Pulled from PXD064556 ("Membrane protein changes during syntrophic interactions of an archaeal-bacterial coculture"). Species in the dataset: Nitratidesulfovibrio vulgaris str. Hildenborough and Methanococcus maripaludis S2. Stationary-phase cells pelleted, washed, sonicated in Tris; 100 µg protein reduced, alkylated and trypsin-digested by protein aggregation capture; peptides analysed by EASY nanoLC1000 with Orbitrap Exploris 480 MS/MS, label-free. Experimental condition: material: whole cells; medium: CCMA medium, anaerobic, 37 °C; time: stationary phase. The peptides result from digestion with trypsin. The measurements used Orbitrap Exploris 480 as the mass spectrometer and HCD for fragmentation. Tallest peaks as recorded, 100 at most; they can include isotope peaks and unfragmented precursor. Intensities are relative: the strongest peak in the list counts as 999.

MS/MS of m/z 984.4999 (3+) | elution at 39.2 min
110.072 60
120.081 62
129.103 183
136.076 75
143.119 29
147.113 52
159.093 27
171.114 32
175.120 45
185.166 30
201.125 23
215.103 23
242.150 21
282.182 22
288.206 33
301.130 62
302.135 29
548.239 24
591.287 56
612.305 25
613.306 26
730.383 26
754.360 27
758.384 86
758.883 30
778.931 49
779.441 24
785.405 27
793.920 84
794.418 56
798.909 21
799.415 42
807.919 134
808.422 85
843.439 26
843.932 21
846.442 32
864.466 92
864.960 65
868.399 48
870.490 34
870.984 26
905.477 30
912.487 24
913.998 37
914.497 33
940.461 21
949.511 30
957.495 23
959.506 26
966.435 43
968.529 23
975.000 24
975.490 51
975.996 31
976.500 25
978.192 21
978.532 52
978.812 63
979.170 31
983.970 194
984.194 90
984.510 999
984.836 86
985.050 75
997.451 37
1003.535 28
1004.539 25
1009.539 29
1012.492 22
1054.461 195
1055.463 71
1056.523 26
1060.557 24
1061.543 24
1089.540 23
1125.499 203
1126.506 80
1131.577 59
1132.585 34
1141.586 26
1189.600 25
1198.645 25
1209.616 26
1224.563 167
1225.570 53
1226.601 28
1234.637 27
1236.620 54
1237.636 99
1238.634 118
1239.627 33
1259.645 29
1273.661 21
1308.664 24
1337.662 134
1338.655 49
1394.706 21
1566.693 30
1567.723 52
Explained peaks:
  175.12 y1
  591.29 y6
  754.36 y7
  868.40 y8
  997.45 y9
  1054.46 y10
  1125.50 y11
  1224.56 y12
  1337.66 y13
  975.49 y20^2
  215.10 b2
  548.24 b5
  1131.58 b10
  1273.66 b12
  758.38 b15^2
  807.92 b16^2
  864.47 b17^2
  914.00 b18^2
  949.51 b19^2
  1209.62 b24^2
  798.91 b16-18^2
  799.42 b16-17^2
  905.48 b18-17^2
  978.81 precursor-17^3
  143.12 VA-28 internal
  171.11 VA internal
  120.08 imm F
  136.08 imm Y
  758.88 b15^2 iso1
  808.42 b16^2 iso1
  864.96 b17^2 iso1
  914.50 b18^2 iso1
  976.00 y20^2 iso1
  976.50 y20^2 iso2
  1055.46 y10 iso1
  1126.51 y11 iso1
  1132.59 b10 iso1
  1225.57 y12 iso1
  1338.66 y13 iso1
Suggested sequence: VDADFVKRAEAAANGVIVAGENYGQGSSR [high]
Modified residues: none | Formula: C125H199N39O44 | Precursor error: +8.3 ppm | Matched intensity: 41% | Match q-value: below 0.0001 | Taxon: Nitratidesulfovibrio vulgaris | Residues whose order the peaks leave open: V1-D2, A3-F5, V6-A9, A13-G15, Q25-S28